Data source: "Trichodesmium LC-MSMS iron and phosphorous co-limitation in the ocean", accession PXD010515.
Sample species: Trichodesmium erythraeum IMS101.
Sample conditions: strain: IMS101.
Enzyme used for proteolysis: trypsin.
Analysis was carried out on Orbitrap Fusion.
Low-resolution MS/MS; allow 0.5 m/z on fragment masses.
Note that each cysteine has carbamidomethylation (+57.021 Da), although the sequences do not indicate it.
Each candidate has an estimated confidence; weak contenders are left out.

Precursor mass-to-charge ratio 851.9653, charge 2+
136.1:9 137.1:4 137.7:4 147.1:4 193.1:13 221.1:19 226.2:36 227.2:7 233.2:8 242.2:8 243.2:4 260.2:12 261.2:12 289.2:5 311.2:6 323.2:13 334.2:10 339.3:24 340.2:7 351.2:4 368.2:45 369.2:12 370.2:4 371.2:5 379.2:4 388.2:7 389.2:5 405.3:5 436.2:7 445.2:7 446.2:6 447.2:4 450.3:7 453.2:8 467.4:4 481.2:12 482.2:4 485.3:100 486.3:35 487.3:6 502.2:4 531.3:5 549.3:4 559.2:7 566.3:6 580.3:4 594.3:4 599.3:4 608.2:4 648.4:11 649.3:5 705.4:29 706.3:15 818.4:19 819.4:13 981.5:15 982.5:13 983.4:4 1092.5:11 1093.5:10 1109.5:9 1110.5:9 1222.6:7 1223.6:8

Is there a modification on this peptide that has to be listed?
No modifications to list.

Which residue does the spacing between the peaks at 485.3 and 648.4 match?
The interval measures 163.1 and matches tyrosine (Y), residue mass 163.1.

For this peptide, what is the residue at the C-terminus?
That is lysine (K).

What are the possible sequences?
GYFLLQYLGYPQIK (confident)

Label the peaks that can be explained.
136.1: Imm-Y, 147.1: y1, 193.1: a2, 221.1: b2, 242.2: y2-H2O, 260.2: y2, 368.2: b3, 369.2: b3+i, 371.2: y3-NH3, 388.2: y3, 453.2: a4, 467.4: y4-H2O, 481.2: b4, 482.2: b4+i, 485.3: y4, 486.3: y4+i, 566.3: a5, 594.3: b5, 648.4: y5, 649.3: y5+i, 705.4: y6 or b6-NH3, 818.4: y7, 981.5: y8, 1092.5: y9-NH3, 1093.5: y9-NH3+i, 1109.5: y9, 1222.6: y10

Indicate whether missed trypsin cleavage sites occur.
No site was missed.

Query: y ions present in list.
y1, y2, y3, y4, y5, y7, y8, y9 and y10.